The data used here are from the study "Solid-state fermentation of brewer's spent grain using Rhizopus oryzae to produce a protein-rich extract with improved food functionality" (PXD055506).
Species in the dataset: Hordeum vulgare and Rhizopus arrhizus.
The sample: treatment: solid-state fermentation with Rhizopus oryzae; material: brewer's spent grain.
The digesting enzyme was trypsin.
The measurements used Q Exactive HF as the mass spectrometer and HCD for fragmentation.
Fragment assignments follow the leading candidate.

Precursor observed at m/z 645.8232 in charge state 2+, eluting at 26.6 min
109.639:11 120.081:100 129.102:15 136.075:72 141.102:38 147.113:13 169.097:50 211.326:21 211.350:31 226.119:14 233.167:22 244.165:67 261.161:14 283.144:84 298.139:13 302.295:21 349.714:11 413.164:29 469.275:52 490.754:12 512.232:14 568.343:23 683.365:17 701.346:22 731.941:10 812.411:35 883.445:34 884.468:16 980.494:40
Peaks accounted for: 147.113 -> y1 +K; 244.165 -> y2 +P; 469.275 -> y4 +PQ; 568.343 -> y5 +V; 683.365 -> y6 +D; 812.411 -> y7 +E; 883.445 -> y8 +A; 980.494 -> y9 +P; 490.754 -> y9++; 129.102 -> y1-H2O; 283.144 -> a2; 141.102 -> internal-PA-CO; 169.097 -> internal-PA; 226.119 -> internal-PQ; 298.139 -> internal-PAE; 413.164 -> internal-PAED; 512.232 -> internal-PAEDV; 120.081 -> imm F; 136.075 -> imm Y
Proposed sequence: FYPAEDVPQPK, 99%
Mods: none | Formula: C61H87N13O18 | Calculated monoisotopic mass: 1289.6292 Da | Intensity explained: 80% | Cleavages seen: 8 of 10 | Order not fixed by the main ion series: F1-Y2, P8-Q9